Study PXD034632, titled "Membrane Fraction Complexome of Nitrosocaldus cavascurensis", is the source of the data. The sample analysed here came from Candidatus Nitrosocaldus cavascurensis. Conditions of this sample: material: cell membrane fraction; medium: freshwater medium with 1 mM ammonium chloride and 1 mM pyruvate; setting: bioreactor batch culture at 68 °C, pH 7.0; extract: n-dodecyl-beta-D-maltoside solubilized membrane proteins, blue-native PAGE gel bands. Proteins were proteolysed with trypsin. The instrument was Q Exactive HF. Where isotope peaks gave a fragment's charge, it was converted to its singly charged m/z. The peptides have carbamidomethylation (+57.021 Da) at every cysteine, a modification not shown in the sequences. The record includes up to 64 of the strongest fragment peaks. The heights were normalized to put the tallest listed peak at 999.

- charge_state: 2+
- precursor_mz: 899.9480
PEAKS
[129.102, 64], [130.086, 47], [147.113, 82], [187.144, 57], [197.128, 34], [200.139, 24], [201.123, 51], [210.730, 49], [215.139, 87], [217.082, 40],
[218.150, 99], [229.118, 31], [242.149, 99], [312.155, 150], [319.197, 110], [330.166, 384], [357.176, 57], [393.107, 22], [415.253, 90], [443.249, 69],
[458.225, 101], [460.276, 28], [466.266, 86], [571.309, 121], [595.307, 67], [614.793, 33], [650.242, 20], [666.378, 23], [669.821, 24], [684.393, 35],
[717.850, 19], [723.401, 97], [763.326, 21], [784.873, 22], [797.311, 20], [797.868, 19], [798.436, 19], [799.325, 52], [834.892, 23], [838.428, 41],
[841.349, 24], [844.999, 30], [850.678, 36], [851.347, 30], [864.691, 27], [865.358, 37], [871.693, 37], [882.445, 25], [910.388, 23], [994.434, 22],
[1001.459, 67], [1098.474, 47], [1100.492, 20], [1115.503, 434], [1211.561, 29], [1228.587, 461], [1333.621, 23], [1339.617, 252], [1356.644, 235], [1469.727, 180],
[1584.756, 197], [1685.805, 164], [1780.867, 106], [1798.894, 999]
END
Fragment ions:
y1 +K: 147.113
y2 +A: 218.150
y3 +T: 319.197
y4 +F: 466.266
y5 +E: 595.307
y6 +K: 723.401
y7 +D: 838.428
y8 +M[Dioxidation]: 1001.459
y9 +N: 1115.503
y10 +L: 1228.587
y10^2: 614.793
y11 +Q: 1356.644
y12 +L: 1469.727
y13 +D: 1584.756
y14 +T: 1685.805
b2 +IT: 215.139
b3 +D: 330.166
b4 +L: 443.249
b5 +Q: 571.309
b6 +L: 684.393
b7 +N: 798.436
b11: 1333.621
y1-18: 129.102
y1-17: 130.086
y2-18: 200.139
y2-17: 201.123
y9-17: 1098.474
y10-17: 1211.561
y11-17: 1339.617
y11-18^2: 669.821
y14-17^2: 834.892
b2-18: 197.128
b3-18: 312.155
b6-18: 666.378
a2: 187.144
a4: 415.253
precursor: 1798.894
int(TD): 217.082
int(DL): 229.118
int(LQ): 242.149
int(DLQ): 357.176
int(NM[Dioxidation]D): 393.107
int(TDLQ): 458.225
Best candidate: ITDLQLNM[Dioxidation]DKEFTAK
Probability correct: 90%
Elemental formula: C77H127N19O28S
Monoisotopic mass: 1797.8819 Da
Precursor error: -0.2 ppm
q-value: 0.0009
Source protein: YNCE-like beta-propeller domain-containing protein (NCAV_0415, A0A2K5APS5)
Measured neutral mass: 1797.881 Da
Residues whose order the peaks leave open: none